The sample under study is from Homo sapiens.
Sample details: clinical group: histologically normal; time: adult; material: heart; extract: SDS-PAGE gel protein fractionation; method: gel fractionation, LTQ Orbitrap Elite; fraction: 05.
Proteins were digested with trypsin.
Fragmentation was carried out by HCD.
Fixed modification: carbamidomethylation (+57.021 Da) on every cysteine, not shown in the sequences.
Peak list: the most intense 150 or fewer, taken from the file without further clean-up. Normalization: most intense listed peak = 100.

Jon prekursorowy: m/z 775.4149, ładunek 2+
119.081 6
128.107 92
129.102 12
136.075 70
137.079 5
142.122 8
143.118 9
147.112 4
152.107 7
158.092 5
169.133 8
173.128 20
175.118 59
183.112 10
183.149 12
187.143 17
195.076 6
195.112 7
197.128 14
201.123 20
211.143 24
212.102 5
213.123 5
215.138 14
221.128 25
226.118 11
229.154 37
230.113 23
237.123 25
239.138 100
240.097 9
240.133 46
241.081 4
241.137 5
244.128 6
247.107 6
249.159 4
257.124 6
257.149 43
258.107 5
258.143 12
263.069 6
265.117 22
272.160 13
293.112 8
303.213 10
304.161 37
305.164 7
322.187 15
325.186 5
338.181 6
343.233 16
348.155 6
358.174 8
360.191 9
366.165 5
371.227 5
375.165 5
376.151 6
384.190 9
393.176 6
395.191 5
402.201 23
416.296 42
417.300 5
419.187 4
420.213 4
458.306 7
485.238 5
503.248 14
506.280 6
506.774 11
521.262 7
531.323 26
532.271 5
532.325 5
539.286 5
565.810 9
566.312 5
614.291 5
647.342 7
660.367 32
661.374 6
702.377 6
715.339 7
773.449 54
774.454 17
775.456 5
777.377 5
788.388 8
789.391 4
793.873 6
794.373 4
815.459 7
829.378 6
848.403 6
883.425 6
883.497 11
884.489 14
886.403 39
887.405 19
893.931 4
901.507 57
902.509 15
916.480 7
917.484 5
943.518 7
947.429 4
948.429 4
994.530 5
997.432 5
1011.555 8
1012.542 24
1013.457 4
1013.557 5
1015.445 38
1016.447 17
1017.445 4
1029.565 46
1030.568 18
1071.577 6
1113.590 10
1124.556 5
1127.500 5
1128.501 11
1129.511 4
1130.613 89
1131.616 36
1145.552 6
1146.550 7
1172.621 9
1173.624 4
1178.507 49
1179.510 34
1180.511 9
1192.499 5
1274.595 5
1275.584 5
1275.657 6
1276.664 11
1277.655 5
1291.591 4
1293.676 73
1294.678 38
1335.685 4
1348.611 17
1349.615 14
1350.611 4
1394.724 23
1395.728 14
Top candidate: [Acetyl]-LTYTQQLEDLKR
Certainty: 99%
Monoisotopic mass: 1548.8148 Da
Mass error: +0.3 ppm
Organism: Homo sapiens
Precursor neutral mass: 1548.815 Da
Order taken from the database: none
Interpreted peaks:
a1: 128.107
imm. Y: 136.075
imm. Y isotope: 137.079
y1-NH3: 158.092
y1: 175.118
TQ-H2O internal: 212.102
a2: 229.154
TQ internal: 230.113
TY-CO internal: 237.123
b2-H2O: 239.138
TY-H2O internal: 247.107
QQ internal: 257.124
b2: 257.149
TY internal: 265.117
y2: 303.213
TYT-H2O internal: 348.155
TQQ internal: 358.174
TYT internal: 366.165
YTQ-H2O internal: 375.165
YTQ internal: 393.176
b3-H2O: 402.201
y3: 416.296
y3 isotope: 417.300
b3: 420.213
b4-H2O: 503.248
y8-H2O 2+: 506.280
y8-NH3 2+: 506.774
b4: 521.262
y4: 531.323
y4 isotope: 532.325
y9 2+: 565.810
y9 2+ isotope: 566.312
y10 2+: 647.342
y5: 660.367
y5 isotope: 661.374
y6: 773.449
y6 isotope: 774.454
y6 2nd isotope: 775.456
b6: 777.377
y7-H2O: 883.497
y7-NH3: 884.489
y7: 901.507
y7 isotope: 902.509
y8-H2O: 1011.555
y8-NH3: 1012.542
y8: 1029.565
y8 isotope: 1030.568
y9-NH3: 1113.590
y9: 1130.613
y9 isotope: 1131.616
y10-H2O: 1275.657
y10: 1293.676
y10 isotope: 1294.678
y11: 1394.724
y11 isotope: 1395.728